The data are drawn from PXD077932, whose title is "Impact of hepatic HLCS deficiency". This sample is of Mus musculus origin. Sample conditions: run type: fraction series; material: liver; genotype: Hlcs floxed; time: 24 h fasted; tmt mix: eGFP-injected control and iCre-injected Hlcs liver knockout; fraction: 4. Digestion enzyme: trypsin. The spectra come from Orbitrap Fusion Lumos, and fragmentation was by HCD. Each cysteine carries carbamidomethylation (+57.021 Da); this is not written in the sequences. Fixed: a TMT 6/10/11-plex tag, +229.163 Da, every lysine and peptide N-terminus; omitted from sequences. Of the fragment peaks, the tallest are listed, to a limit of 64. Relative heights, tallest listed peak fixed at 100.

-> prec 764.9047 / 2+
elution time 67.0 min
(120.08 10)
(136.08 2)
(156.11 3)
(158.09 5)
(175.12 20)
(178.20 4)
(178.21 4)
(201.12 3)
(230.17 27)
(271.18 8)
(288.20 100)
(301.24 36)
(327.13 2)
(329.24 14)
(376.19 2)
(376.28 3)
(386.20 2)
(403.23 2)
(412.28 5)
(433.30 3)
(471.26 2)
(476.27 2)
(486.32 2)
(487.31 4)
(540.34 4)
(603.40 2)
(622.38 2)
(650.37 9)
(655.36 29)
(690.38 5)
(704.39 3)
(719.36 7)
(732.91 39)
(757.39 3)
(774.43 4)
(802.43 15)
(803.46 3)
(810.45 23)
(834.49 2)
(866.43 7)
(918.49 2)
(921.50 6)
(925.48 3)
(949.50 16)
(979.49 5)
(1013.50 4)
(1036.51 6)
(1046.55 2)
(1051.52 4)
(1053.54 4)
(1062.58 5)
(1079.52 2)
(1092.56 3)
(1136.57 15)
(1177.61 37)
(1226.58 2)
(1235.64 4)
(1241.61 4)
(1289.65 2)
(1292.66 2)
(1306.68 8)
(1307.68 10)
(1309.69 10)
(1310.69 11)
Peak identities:
  175.12 y1
  288.20 y2
  403.23 y3
  810.45 y6
  925.48 y7
  1053.54 y8
  329.24 b1
  476.27 b2
  719.36 b4
  866.43 b5
  1013.50 b6
  1241.61 b8
  158.09 y1-17
  271.18 y2-17
  386.20 y3-17
  1036.51 y8-17
  1136.57 y9-64
  412.28 b2-64
  540.34 b3-64
  655.36 b4-64
  802.43 b5-64
  949.50 b6-64
  1062.58 b7-64
  1177.61 b8-64
  301.24 a1
  732.91 precursor-64^2
  376.19 internal FID
  120.08 Imm-F
  230.17 whole tag
Top hit: VM[Oxidation]QDFFIDLR (99%)
Observed mass: 1527.795 Da | Order not fixed by the main ion series: none